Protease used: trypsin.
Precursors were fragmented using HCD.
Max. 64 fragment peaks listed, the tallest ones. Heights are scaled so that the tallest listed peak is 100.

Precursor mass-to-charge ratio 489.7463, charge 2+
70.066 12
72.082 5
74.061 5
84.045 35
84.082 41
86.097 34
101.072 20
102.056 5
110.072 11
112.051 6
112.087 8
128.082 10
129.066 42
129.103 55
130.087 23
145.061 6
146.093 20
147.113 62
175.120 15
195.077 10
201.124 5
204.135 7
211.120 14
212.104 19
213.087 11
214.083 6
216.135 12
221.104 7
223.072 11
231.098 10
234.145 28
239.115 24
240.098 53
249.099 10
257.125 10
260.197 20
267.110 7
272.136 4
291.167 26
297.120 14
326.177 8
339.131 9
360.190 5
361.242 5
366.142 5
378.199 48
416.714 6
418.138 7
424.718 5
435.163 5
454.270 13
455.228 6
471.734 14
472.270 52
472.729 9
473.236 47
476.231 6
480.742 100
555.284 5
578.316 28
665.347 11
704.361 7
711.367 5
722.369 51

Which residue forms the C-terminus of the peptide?
Lysine, i.e. K.

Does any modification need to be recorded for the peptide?
The answer is no.

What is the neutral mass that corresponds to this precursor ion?
Taking the proton mass 1.00728 off the m/z and then multiplying by 2 gives 977.478 Da.

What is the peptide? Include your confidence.
QQGSSLSGSK, probability 0.99

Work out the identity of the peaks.
84.045  imm(Q-NH3)
84.082  imm(K-NH3)
86.097  imm(L/I)
101.072  a1
129.103  y1-H2O
130.087  y1-NH3
145.061  internal GS
147.113  y1
201.124  internal SL
216.135  y2-H2O
234.145  y2
239.115  b2-H2O
240.098  b2-NH3
257.125  b2
291.167  y3
297.120  b3-NH3
360.190  y4-H2O
378.199  y4
416.714  y9-H2O++
480.742  prec-H2O++
578.316  y6
665.347  y7
704.361  y8-H2O
722.369  y8

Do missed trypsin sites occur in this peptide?
Zero missed sites.

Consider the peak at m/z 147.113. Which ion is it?
At m/z 147.113 the ion is y1, which denotes the last residue (K), charge 1+.

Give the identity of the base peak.
It is prec-H2O++ at m/z 480.742: the whole peptide after loss of water.

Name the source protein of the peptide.
ARF GTPase-activating protein GIT2 (GIT2, Q14161), residues 357 to 366.